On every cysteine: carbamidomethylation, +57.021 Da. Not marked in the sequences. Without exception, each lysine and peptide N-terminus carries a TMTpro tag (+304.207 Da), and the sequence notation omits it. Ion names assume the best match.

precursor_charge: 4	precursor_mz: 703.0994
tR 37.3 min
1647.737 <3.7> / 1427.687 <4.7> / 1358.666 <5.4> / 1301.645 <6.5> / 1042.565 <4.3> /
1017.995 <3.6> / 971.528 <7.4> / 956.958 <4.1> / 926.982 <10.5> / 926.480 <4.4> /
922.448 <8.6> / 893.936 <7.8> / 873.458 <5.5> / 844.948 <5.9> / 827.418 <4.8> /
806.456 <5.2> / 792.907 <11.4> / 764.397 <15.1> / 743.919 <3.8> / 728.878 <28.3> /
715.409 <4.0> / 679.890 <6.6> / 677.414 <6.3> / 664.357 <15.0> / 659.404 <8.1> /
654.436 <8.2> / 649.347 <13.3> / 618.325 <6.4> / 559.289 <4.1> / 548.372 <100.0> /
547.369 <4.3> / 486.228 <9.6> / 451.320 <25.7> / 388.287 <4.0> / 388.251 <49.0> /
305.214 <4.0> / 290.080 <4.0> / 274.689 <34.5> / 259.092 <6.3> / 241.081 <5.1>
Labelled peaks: 451.32: y1 +K; 548.37: y2 +P; 274.69: y2++; 677.41: y3 +E; 806.46: y4 +E; 486.23: b1 +T[Phospho]; 559.29: b7++; 664.36: b9++ +PL; 728.88: b10++ +E; 764.40: b11++ +A; 792.91: b12++ +G; 893.94: b14++ +SD; 922.45: b15++ +G; 659.40: y3-H2O; 679.89: b10-H3PO4++; 715.41: b11-H3PO4++; 743.92: b12-H3PO4++; 827.42: b13-H2O++; 844.95: b14-H3PO4++; 873.46: b15-H3PO4++; 1018.00: b17-H3PO4++; 241.08: int. EE-H2O; 259.09: int. EE; 290.08: int. CE; 305.21: cleaved tag
Ranked matches:
1. T[Phospho]PPPRPSPLEAGSDGCEEPK (0.95)
Mods: phosphorylation on T1
Calculated monoisotopic mass: 2808.3651 Da
Error: +1.2 ppm
Share of listed intensity explained: 71%
Cleavages seen: 12 of 19
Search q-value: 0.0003
Protein match: Spindlin interactor and repressor of chromatin-binding protein (SPINDOC, Q9BUA3)
Protein positions: 49-68
Precursor neutral mass: 2808.368 Da

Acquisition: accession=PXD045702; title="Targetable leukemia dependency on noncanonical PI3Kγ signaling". The sample derives from Homo sapiens. The sample: extract: phosphopeptide enrichment (Fe-NTA). Protein cleavage by trypsin. Precursors were fragmented using HCD; instrument: Orbitrap Fusion Lumos.